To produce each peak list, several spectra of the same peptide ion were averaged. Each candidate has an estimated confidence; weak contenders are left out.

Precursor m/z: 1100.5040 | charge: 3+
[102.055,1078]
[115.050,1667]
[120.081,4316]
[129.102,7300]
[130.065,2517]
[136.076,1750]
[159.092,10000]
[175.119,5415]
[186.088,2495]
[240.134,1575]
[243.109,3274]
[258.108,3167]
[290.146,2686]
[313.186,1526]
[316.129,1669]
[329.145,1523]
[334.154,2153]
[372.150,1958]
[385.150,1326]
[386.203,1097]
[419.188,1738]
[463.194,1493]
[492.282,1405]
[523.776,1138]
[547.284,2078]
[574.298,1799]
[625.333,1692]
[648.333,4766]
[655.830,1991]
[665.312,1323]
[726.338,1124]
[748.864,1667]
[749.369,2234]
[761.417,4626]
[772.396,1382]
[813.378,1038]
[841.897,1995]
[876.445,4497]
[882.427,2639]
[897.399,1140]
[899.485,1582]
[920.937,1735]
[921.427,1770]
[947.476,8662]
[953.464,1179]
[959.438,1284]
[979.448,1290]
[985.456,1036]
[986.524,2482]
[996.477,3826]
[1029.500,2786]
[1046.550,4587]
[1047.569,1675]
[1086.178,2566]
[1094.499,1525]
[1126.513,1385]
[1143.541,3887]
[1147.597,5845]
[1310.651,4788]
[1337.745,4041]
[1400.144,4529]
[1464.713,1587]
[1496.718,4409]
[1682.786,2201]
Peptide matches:
1) AAGE(co2)KPENGVFWESAGEGEYTVADITKEDR (unlikely)
2) AAGEKPE(co2)NGVFWESAGEGEYTVADITKEDR (unlikely)
3) AAGEKPENGVFWE(co2)SAGEGEYTVADITKEDR (unlikely)
Protein's organism: Escherichia coli
Peak assignments (first sequence):
102.055,immonium E
120.081,immonium F
136.076,immonium Y
159.092,immonium W
175.119,y(1)
258.108,internal AGE
290.146,y(2)
316.129,internal WE
334.154,internal FW
419.188,y(3)
463.194,internal FWE
523.776,y(9)^2+
547.284,y(4)
574.298,y(10)^2+
648.333,y(5)
655.830,y(11)^2+
748.864,y(13)^2+
749.369,y(13)^2+ iso1
761.417,y(6)
813.378,y(14)^2+
841.897,y(15)^2+
876.445,y(7)
920.937,y(17)^2+
921.427,y(17)^2+ iso1
947.476,y(8)
979.448,b(10)-18
985.456,y(18)^2+
1046.550,y(9)
1047.569,y(9) iso1
1094.499,precursor-18^3+
1126.513,b(11)-18
1147.597,y(10)
1310.651,y(11)
1400.144,y(25)^2+
1496.718,y(13)
1682.786,y(15)

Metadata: Source organism: Escherichia coli. Ion dissociation was performed by HCD.